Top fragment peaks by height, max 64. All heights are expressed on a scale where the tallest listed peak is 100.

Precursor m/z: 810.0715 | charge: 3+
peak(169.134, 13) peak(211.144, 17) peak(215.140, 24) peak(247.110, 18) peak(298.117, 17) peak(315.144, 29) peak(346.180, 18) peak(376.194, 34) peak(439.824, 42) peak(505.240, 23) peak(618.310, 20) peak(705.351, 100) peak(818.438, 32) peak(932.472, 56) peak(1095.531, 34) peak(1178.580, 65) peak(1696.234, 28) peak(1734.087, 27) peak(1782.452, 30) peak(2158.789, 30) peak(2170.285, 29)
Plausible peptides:
#1 LTWQQVVM[+15.9949]LAM[+15.9949]YNLSLEGSGR - 0.90
Mods: oxidation on M8 and oxidation on M11
Molecular formula: C106H170N28O33S2
Calculated mass: 2427.1927 Da
Bond coverage: 8 of 20
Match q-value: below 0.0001
Protein match: Cysteine-rich protein 2-binding protein (KAT14, Q9H8E8)
Residues the ladder does not order: L1-T2, W3-M11, G18-R21
Interpreted peaks: b2+ (215.140) | int(VM[+15.9949]) (247.110) | int(WQ) (315.144) | int(VVM[+15.9949]) (346.180) | y4+ (376.194) | y5+ (505.240) | y6+ (618.310) | y7+ (705.351) | y8+ (818.438) | y9+ (932.472) | y10+ (1095.531) | y11-CH4SO+ (1178.580)

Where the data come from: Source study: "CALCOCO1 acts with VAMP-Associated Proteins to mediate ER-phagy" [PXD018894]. Sample organism: Homo sapiens. Conditions of this sample: strain: Flp-In T-REx HEK293; material: cell lysate; genotype: stable expression of EGFP-CALCOCO1; treatment: bait: EGFP-CALCOCO1; extract: GFP immunoprecipitate. Cleavage enzyme: trypsin. For these measurements the instrument was Q Exactive and fragmentation was done by HCD.